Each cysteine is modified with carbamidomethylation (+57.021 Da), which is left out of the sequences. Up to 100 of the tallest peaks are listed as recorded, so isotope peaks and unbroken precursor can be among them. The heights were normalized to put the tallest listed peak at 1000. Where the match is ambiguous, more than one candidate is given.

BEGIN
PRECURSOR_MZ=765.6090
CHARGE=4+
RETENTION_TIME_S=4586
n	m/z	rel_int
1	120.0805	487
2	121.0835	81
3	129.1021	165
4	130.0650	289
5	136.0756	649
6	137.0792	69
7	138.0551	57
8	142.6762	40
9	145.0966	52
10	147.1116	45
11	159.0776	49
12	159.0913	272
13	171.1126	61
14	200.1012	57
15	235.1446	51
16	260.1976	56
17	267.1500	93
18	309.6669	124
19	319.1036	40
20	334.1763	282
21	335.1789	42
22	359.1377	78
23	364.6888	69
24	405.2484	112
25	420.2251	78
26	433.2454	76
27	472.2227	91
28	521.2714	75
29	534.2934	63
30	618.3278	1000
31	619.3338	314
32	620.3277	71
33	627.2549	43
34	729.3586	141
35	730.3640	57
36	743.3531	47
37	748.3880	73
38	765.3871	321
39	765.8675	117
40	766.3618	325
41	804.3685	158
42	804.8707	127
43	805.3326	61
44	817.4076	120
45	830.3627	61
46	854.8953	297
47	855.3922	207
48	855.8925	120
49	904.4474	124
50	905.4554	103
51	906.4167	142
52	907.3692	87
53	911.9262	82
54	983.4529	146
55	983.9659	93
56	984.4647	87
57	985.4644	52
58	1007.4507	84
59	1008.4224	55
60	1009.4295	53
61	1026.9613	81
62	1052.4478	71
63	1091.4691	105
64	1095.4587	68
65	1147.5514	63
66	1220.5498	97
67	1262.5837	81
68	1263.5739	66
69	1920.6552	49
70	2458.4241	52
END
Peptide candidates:
  LGYVTADGETSGSITCGKDGWSAQPTCIK (almost certain, 99%)
Modified residues: only the fixed ones | Bond coverage: 18 of 28 | Protein: Complement factor H (CFH, P08603) | Position in protein: 479-507 | Observed mass: 3058.407 Da | Residues whose order the peaks leave open: L1-G2, A6-E9, G12-I14, C16-K18, G20-W21, A23-Q24
Interpreted peaks: y1-H2O+ = 129.10; imm Y = 136.08; imm Y iso1 = 137.08; y1+ = 147.11; int SA = 159.08; imm W = 159.09; b2+ = 171.11; int AQ = 200.10; y2+ = 260.20; y5++ = 309.67; int TCG = 319.10; b3+ = 334.18; b3+ iso1 = 335.18; int PTC = 359.14; y6-H2O++ = 364.69; a4+ = 405.25; y3+ = 420.23; b4+ = 433.25; int PTCI = 472.22; y4+ = 521.27; b5+ = 534.29; y5+ = 618.33; y5+ iso1 = 619.33; y6-NH3+ = 729.36; y6-NH3+ iso1 = 730.36; y14++ = 804.37; y14++ iso1 = 804.87; y7+ = 817.41; y15++ = 854.90; y15++ iso1 = 855.39; y15++ iso2 = 855.89; y8+ = 904.45; y8+ iso1 = 905.46; b9+ = 906.42; y18++ = 983.45; b10+ = 1007.45; y19++ = 1026.96; y10+ = 1147.55; b13-H2O+ = 1220.55; y11+ = 1262.58

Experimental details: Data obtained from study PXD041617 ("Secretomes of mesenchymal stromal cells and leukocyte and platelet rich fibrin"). Species: Homo sapiens. The study compares the secreted proteome of human bone marrow mesenchymal stromal cells with that of leukocyte- and platelet-rich fibrin, an established growth-factor therapy, in the context of wound healing and regeneration. Conditioned media from three donors per group were analysed by label-free quantitative proteomics, with an additional pooled sample per group. Conditions of this sample: material: L-PRF conditioned medium; extract: conditioned medium, 3 kDa ultrafiltration. Proteins were digested with trypsin. Instrument: LTQ Orbitrap Elite (fragmentation by HCD).